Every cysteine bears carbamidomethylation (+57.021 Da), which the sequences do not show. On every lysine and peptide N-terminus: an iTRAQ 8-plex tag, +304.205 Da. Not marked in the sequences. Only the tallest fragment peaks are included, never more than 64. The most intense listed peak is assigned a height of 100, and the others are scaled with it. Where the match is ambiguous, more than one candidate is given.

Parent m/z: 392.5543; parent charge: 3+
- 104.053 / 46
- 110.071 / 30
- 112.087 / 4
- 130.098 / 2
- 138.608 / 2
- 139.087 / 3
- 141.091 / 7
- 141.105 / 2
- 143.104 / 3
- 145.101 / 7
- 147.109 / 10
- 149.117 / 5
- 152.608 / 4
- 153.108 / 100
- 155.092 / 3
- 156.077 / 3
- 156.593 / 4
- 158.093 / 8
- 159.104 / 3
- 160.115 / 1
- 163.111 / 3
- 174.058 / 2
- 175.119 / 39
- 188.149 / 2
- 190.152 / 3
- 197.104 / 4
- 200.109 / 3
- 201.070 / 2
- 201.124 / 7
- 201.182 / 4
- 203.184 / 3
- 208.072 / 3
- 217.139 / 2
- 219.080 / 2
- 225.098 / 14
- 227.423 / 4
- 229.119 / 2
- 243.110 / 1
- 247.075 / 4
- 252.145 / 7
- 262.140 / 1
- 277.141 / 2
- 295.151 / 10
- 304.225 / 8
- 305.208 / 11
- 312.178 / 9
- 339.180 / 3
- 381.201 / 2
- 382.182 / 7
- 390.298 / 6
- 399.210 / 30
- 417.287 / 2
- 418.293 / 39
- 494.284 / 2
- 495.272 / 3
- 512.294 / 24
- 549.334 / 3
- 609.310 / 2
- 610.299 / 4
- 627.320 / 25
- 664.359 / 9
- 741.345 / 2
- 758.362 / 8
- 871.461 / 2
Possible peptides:
1) LMDLSHR - 99%
Chemical formula: C43[13C]7H86N15[15N]O14S | Cleavages seen: 6 of 6 | Residues the ladder does not order: none
Annotation:
- 104.053 / 46 imm. M
- 110.071 / 30 imm. H
- 112.087 / 4 imm. R-17
- 130.098 / 2 unknown
- 138.608 / 2 unknown
- 139.087 / 3 unknown
- 141.091 / 7 unknown
- 141.105 / 2 unknown
- 143.104 / 3 unknown
- 145.101 / 7 unknown
- 147.109 / 10 unknown
- 149.117 / 5 unknown
- 152.608 / 4 unknown
- 153.108 / 100 unknown
- 155.092 / 3 unknown
- 156.077 / 3 unknown
- 156.593 / 4 y2^2+
- 158.093 / 8 y1-17
- 159.104 / 3 unknown
- 160.115 / 1 unknown
- 163.111 / 3 unknown
- 174.058 / 2 unknown
- 175.119 / 39 y1
- 188.149 / 2 unknown
- 190.152 / 3 unknown
- 197.104 / 4 internal-SH-28
- 200.109 / 3 y3^2+
- 201.070 / 2 unknown
- 201.124 / 7 internal-LS
- 201.182 / 4 unknown
- 203.184 / 3 unknown
- 208.072 / 3 unknown
- 217.139 / 2 unknown
- 219.080 / 2 internal-MD-28
- 225.098 / 14 internal-SH
- 227.423 / 4 unknown
- 229.119 / 2 internal-DL
- 243.110 / 1 unknown
- 247.075 / 4 internal-MD
- 252.145 / 7 unknown
- 262.140 / 1 unknown
- 277.141 / 2 unknown
- 295.151 / 10 y2-17
- 304.225 / 8 unknown
- 305.208 / 11 unknown
- 312.178 / 9 y2
- 339.180 / 3 unknown
- 381.201 / 2 y3-18
- 382.182 / 7 y3-17
- 390.298 / 6 a1
- 399.210 / 30 y3
- 417.287 / 2 unknown
- 418.293 / 39 b1
- 494.284 / 2 y4-18
- 495.272 / 3 y4-17
- 512.294 / 24 y4
- 549.334 / 3 b2
- 609.310 / 2 y5-18
- 610.299 / 4 y5-17
- 627.320 / 25 y5
- 664.359 / 9 b3
- 741.345 / 2 unknown
- 758.362 / 8 y6
- 871.461 / 2 unknown

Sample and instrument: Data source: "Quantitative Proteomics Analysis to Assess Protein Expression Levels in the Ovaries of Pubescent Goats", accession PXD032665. The sample comes from Capra hircus. Conditions of this sample: strain: Anhui white goat; material: ovary; itraq mix: prepubertal and pubertal ovaries. Proteins were cut into peptides with trypsin. The instrument was Q Exactive HF.